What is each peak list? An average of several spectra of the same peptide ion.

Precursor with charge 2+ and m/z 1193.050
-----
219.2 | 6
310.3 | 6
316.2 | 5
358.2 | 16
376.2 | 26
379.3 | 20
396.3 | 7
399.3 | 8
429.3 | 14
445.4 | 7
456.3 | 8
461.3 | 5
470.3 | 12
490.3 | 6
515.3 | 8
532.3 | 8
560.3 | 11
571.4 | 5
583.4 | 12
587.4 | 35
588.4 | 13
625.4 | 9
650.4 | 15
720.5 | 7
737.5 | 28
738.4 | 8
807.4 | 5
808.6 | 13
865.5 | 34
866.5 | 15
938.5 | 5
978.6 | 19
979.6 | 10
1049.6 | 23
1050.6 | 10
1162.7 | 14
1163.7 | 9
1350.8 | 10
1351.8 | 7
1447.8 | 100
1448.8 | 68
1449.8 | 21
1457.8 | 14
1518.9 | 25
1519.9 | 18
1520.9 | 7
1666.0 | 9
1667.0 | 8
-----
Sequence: MDELAC[+57.0215]FAPGMLALGASGYGPEK - confident, 99%
Elemental formula: C104H161N25O33S3; Share of listed intensity explained: 69%; Bonds covered: 13 of 22; Order not shown by the fragments: M1-E3, L4-A5, G10-M11, G18-K23
Fragment ions: 219.2 [a2], 358.2 [b3-H2O], 376.2 [b3], 461.3 [a4], 532.3 [a5], 560.3 [b5], 650.4 [y6], 737.5 [y7], 738.4 [y7 isotope], 808.6 [y8], 865.5 [y9], 866.5 [y9 isotope], 938.5 [b8], 978.6 [y10], 979.6 [y10 isotope], 1049.6 [y11], 1050.6 [y11 isotope], 1162.7 [y12], 1163.7 [y12 isotope], 1350.8 [y14], 1351.8 [y14 isotope], 1447.8 [y15], 1448.8 [y15 isotope], 1518.9 [y16], 1519.9 [y16 isotope], 1666.0 [y17], 1667.0 [y17 isotope]

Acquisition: The material is from Zea mays. Fragmented using HCD. The fragment scans are low resolution (about ±0.5 m/z).